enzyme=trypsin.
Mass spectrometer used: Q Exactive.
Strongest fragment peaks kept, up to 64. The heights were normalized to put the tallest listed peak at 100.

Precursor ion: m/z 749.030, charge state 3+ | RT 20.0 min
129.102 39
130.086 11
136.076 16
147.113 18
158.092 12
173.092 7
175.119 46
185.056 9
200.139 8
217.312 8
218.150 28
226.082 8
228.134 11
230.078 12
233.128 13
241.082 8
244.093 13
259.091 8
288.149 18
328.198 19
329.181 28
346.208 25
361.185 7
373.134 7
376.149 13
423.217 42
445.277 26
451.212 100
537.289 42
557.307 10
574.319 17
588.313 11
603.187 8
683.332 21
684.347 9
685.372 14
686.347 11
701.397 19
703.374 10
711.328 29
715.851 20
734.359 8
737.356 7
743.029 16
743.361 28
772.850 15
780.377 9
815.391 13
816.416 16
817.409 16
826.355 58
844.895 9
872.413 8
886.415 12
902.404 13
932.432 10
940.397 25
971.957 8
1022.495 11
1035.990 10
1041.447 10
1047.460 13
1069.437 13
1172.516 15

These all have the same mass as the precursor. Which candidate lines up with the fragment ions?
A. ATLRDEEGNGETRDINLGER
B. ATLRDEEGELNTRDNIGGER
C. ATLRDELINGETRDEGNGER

The peptide is ATLRDEEGNGETRDINLGER (A). b and y ions matched: 19 for A, 13 for B and 10 for C.

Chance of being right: 99%
Fragment assignments: {"y1": 175.119, "y3": 361.185, "y5": 588.313, "y6": 701.397, "y7": 816.416, "y9^2+": 537.289, "y13^2+": 715.851, "y14^2+": 780.377, "y15^2+": 844.895, "y16^2+": 902.404, "b2": 173.092, "b5": 557.307, "b6": 686.347, "b7": 815.391, "b8": 872.413, "b11": 1172.516, "b14^2+": 772.850, "b16^2+": 886.415, "b19^2+": 1035.990, "y1-17": 158.092, "y17-17^2+": 971.957, "precursor-18^3+": 743.029, "precursor-17^3+": 743.361}